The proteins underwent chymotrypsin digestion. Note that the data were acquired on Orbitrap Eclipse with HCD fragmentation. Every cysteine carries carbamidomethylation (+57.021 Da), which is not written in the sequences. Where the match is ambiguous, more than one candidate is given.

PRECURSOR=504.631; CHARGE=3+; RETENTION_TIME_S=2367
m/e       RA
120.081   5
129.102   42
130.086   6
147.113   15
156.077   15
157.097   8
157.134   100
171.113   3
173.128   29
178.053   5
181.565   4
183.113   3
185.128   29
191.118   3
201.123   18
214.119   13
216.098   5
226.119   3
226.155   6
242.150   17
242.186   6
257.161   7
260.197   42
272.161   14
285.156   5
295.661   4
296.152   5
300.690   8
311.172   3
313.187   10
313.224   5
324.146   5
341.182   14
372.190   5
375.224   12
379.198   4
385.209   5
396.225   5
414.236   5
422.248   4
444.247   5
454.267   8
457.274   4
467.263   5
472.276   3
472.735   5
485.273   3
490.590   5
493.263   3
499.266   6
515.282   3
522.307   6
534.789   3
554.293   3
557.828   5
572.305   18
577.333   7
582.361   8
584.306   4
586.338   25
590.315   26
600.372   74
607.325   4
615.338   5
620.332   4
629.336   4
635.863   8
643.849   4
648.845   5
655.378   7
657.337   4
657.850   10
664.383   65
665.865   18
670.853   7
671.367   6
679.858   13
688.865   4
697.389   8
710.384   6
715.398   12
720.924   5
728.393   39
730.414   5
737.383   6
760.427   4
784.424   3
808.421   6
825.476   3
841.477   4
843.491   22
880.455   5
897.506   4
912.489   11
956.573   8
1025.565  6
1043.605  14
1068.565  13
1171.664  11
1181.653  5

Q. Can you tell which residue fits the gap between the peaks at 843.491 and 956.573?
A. Gap 113.082: leucine or isoleucine (L/I), residue mass 113.084.

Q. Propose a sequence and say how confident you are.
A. ALGVGASIKDPKDLK
Probability correct: 99%

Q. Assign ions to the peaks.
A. y1-H2O (129.10); y1-NH3 (130.09); y1 (147.11); internal-GV (157.10); a2 (157.13); internal-LG (171.11); internal-SI-CO (173.13); internal-SI-H2O (183.11); b2 (185.13); internal-SI (201.12); internal-GVG (214.12); internal-GAS (216.10); internal-PK (226.16); b3 (242.15); y2-H2O (242.19); y2 (260.20); internal-ASI (272.16); internal-GVGA (285.16); y5++ (300.69); internal-KDP (341.18); y3 (375.22); y7++ (422.25); internal-SIKD (444.25); internal-IKDP (454.27); y9++ (522.31); y10++ (557.83); y11-H2O++ (577.33); y5-H2O (582.36); y11++ (586.34); y5 (600.37); y13-H2O++ (655.38); y13++ (664.38); y6-H2O (697.39); y6 (715.40); y14++ (720.92); y7-H2O (825.48); y7 (843.49); y8 (956.57); y9 (1043.61); y11 (1171.66)

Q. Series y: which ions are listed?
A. y1, y2, y3, y5, y6, y7, y8, y9, y10, y11, y13 and y14.